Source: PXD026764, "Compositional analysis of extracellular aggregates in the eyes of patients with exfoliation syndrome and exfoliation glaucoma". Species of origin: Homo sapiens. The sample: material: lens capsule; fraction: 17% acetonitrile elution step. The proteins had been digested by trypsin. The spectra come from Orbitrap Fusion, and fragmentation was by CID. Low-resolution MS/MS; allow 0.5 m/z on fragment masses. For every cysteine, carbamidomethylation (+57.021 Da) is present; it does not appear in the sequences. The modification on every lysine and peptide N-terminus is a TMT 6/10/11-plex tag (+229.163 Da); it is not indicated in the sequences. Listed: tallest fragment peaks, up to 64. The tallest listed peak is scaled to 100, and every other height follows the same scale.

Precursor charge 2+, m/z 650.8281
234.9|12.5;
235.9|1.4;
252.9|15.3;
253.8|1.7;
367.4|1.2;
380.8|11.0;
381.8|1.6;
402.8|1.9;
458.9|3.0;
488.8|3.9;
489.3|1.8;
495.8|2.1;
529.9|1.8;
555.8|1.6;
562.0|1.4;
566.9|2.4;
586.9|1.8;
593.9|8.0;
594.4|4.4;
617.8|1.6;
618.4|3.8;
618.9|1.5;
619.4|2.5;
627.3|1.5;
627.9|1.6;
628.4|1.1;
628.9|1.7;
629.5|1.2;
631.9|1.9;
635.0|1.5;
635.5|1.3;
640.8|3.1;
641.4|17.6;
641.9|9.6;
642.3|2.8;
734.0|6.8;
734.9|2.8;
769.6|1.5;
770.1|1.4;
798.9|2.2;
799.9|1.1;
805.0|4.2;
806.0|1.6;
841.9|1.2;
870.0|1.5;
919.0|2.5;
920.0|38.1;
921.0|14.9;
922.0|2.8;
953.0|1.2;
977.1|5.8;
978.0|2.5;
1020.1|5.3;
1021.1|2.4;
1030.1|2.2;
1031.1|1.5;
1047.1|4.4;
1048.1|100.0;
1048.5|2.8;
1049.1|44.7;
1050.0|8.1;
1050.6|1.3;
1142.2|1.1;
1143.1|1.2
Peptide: TQAGFADGAPH
Chance of being right: 98%
Also possible: none close
PTMs: only the fixed ones | Elemental formula: C54[13C]4H86N15[15N]O18 | Precursor error: +0.5 ppm | Share of listed intensity explained: 62% | Protein match: Laminin subunit alpha-5 (LAMA5, O15230) | Residues: 3192-3202 | Neutral mass: 1299.642 Da | Residues whose order the peaks leave open: T1-Q2, A3-F5, P10-H11
Ion assignments: 234.9 is y2-18, 252.9 is y2, 380.8 is y4, 381.8 is y4 M+1, 458.9 is b2, 495.8 is y5, 566.9 is y6, 641.4 is precursor-18^2, 734.0 is b5, 734.9 is b5 M+1, 805.0 is b6, 806.0 is b6 M+1, 920.0 is b7, 921.0 is b7 M+1, 977.1 is b8, 978.0 is b8 M+1, 1020.1 is a9, 1030.1 is b9-18, 1048.1 is b9